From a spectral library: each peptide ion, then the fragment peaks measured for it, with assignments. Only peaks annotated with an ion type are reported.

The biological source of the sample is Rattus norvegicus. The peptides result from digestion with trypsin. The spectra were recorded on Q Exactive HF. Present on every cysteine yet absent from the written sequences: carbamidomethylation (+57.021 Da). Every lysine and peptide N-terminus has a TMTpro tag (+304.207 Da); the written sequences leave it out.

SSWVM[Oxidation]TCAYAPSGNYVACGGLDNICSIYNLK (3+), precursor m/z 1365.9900
136.08|0.095 immonium Y / 242.11|0.030 internal PSG / 275.08|0.038 internal CGG / 305.21|0.061 whole tag /
335.13|0.027 internal GNY / 343.16|0.040 internal LDN / 356.16|0.148 internal PSGN / 392.25|0.088 b1 /
451.32|0.643 y1 / 479.28|0.090 b2 / 519.22|0.205 internal PSGNY / 564.40|0.329 y2 /
618.29|0.143 internal PSGNYV / 637.36|0.094 a3 / 647.35|0.030 b3-H2O / 661.42|0.033 y3-NH3 /
665.36|0.302 b3 / 678.45|0.485 y3 / 736.43|0.109 a4 / 764.43|0.696 b4 /
824.48|0.033 y4-NH3 / 841.51|0.932 y4 / 847.46|0.106 b5-CH4SO / 911.46|0.459 b5 /
948.51|0.054 b6-CH4SO / 954.59|0.175 y5 / 994.50|0.083 b6-H2O / 1012.51|0.276 b6 /
1024.61|0.034 y6-NH3 / 1041.63|0.349 y6 / 1108.54|0.079 b7-CH4SO / 1154.53|0.072 b7-H2O /
1172.54|0.252 b7 / 1179.58|0.242 b8-CH4SO / 1184.63|0.076 y7-NH3 / 1201.66|0.646 y7 /
1215.58|0.065 a8 / 1225.57|0.042 b8-H2O / 1243.58|0.512 b8 / 1314.75|0.115 y8 /
1342.64|0.290 b9-CH4SO / 1378.65|0.174 a9 / 1388.63|0.041 b9-H2O / 1406.64|0.741 b9 /
1413.68|0.349 b10-CH4SO / 1428.78|0.149 y9 / 1449.68|0.059 a10 / 1459.67|0.040 b10-H2O /
1477.68|1.000 b10 / 1526.79|0.033 y10-NH3 / 1543.81|0.149 y10 / 1713.91|0.048 y12 /
1753.92|0.031 y13-NH3 / 1770.94|0.104 y13 / 1930.97|0.062 y14 / 1995.89|0.086 b15 /
2002.01|0.098 y15 / 2601.27|0.047 y21-H2O / 2619.29|0.108 y21
Probability correct: 99%

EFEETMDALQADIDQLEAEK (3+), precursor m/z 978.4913
157.13|0.018 internal AL-CO / 185.13|0.018 internal AL / 187.07|0.021 internal DA / 200.10|0.038 internal QA /
201.12|0.033 internal DI-CO / 225.12|0.018 internal LE-H2O / 229.12|0.032 internal DI / 242.15|0.082 internal LQ /
243.13|0.015 internal LE / 244.09|0.065 internal DQ / 247.07|0.053 internal MD / 300.16|0.033 internal DAL /
305.21|0.044 whole tag / 313.19|0.033 internal ALQ / 315.13|0.104 internal QAD / 318.11|0.039 internal MDA /
344.15|0.020 internal DID / 348.12|0.137 internal TMD / 357.18|0.058 internal IDQ / 371.19|0.013 internal QLE /
415.18|0.024 internal ADID / 419.16|0.016 internal TMDA / 428.21|0.078 internal DALQ / 434.26|0.104 b1 /
451.32|0.420 y1 / 472.20|0.020 internal DIDQ / 477.16|0.036 internal ETMD / 562.35|0.042 y2-H2O /
580.36|0.343 y2 / 581.33|0.095 b2 / 633.39|0.020 y3-H2O / 651.40|0.523 y3 /
682.38|0.015 a3 / 710.37|0.270 b3 / 762.43|0.108 y4-H2O / 780.44|0.629 y4 /
811.42|0.027 a4 / 821.40|0.020 b4-H2O / 839.41|0.578 b4 / 875.52|0.014 y5-H2O /
893.53|0.260 y5 / 912.46|0.047 a5 / 922.45|0.303 b5-H2O / 940.46|0.666 b5 /
1003.57|0.028 y6-H2O / 1004.56|0.087 y6-NH3 / 1021.59|0.102 y6 / 1043.50|0.030 a6 /
1053.49|0.187 b6-H2O / 1071.50|0.239 b6 / 1118.59|0.038 y7-H2O / 1136.61|0.278 y7 /
1168.51|0.181 b7-H2O / 1186.53|0.766 b7 / 1229.57|0.033 a8 / 1239.55|0.080 b8-H2O /
1249.70|0.071 y8 / 1257.56|1.000 b8 / 1342.65|0.041 a9 / 1346.71|0.020 y9-H2O /
1352.64|0.047 b9-H2O / 1364.72|0.104 y9 / 1370.65|0.497 b9 / 1417.75|0.014 y10-H2O /
1435.76|0.084 y10 / 1480.70|0.031 b10-H2O / 1498.71|0.149 b10 / 1545.81|0.022 y11-H2O /
1551.73|0.019 b11-H2O / 1563.82|0.028 y11 / 1569.74|0.197 b11 / 1666.76|0.015 b12-H2O /
1667.75|0.018 b12-NH3 / 1684.77|0.089 b12 / 2136.01|0.015 b16-H2O / 2154.02|0.039 b16
Probability correct: 99%

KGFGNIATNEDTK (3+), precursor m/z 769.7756
120.08|0.026 immonium F / 216.10|0.033 internal TN / 305.21|0.153 whole tag / 451.32|0.269 y1 /
552.37|0.445 y2 / 667.40|0.270 y3 / 709.52|0.030 a1 / 737.52|0.160 b1 /
778.43|0.046 y4-H2O / 794.54|0.052 b2 / 796.44|0.183 y4 / 893.46|0.036 y5-NH3 /
910.48|0.258 y5 / 913.61|0.071 a3 / 941.61|0.103 b3 / 998.63|0.081 b4 /
1011.53|0.388 y6 / 1082.57|0.338 y7 / 1084.68|0.117 a5 / 1112.67|0.960 b5 /
1195.65|0.069 y8 / 1197.76|0.393 a6 / 1225.76|0.635 b6 / 1268.80|0.058 a7 /
1296.79|0.570 b7 / 1366.72|0.064 y10 / 1369.85|0.040 a8 / 1379.83|0.044 b8-H2O /
1397.84|0.186 b8 / 1493.88|0.027 b9-H2O / 1511.88|0.146 b9 / 1513.79|0.028 y11 /
1552.79|0.028 y12-H2O / 1570.81|0.103 y12 / 1612.94|0.031 a10 / 1640.93|0.115 b10 /
1738.93|0.039 b11-NH3 / 1755.95|0.248 b11 / 1857.01|0.047 b12 / 2307.32|1.000 precursor
Probability correct: 99%